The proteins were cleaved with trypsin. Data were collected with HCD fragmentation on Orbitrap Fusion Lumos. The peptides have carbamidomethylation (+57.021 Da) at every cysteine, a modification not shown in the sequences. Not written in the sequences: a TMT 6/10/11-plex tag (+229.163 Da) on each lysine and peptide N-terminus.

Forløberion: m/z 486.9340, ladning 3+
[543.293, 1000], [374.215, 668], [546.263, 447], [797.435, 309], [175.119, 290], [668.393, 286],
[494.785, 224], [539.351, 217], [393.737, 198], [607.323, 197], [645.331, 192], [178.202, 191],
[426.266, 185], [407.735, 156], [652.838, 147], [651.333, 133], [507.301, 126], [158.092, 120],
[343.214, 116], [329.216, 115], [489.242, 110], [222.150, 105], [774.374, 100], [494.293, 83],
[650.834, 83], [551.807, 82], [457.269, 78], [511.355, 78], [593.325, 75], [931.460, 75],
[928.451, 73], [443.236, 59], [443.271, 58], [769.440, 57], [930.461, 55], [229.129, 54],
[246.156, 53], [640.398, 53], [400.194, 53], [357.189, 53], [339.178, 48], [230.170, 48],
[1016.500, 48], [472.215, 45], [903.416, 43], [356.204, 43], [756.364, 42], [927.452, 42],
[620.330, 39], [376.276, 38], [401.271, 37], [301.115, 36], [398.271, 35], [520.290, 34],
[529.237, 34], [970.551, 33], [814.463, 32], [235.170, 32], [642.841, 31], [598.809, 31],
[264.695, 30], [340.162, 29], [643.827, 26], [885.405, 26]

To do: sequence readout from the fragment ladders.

Converting the precursor at m/z 486.9340 (3+) to neutral mass gives 1457.780 Da.

y series, C-terminal end first, starting from the mass of water plus a proton (19.018):
y1 175.119: +156.101 = R
y2 246.156: +71.037 = A
y3 374.215: +128.059 = Q
y4 489.242: +115.027 = a mass that would fit D
y5 546.263: +57.021 = G
y6 645.331: +99.068 = V
y7 774.374: +129.043 = E
y8 903.416: +129.042 = E
y9 1016.500: +113.084 = L/I
Last y ion to MH+: 442.29 = perhaps G + R, or N + V, after taking off the terminal +229.16 (order unknown)

b series, reading in from the N-terminus, initial value a proton (1.007):
b 814.463: +813.456 = an unresolved gap
b 970.551: +156.088 = perhaps R, or G + V (order unknown)

What the steps support is (442.29 Da)LEEVG(115.027 Da)QAR; they leave the rest open. I and L are not distinguished.

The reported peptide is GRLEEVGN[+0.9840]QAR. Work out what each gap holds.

Gap 442.29 -> [+229.1629]-GR (442.286)
Gap 115.027 -> N[+0.9840] (115.027)
Total: 1457.779 Da calculated, 1457.780 Da from the precursor.

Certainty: confident
Ion assignments: y1 = 175.12, y2 = 246.16, y3 = 374.22, y4 = 489.24, y5 = 546.26, y6 = 645.33, y7 = 774.37, y8 = 903.42, y9 = 1016.50, b2(2+) = 222.15, b4(2+) = 343.21, b5 = 814.46, b5(2+) = 407.74, b6(2+) = 457.27, b7 = 970.55, b8(2+) = 543.29, b9(2+) = 607.32, b10(2+) = 642.84, y1-NH3 = 158.09, y2-NH3 = 229.13, y3-H2O = 356.20, y3-NH3 = 357.19, y4-NH3 = 472.22, y5-NH3 = 529.24, y7-H2O = 756.36, y8-H2O = 885.41, b2-NH3 = 426.27, b3-NH3 = 539.35, b4-NH3 = 668.39, b5-NH3 = 797.44, b9-NH3(2+) = 598.81, internal-GN[+0.9840]Q = 301.12, tag ion = 230.17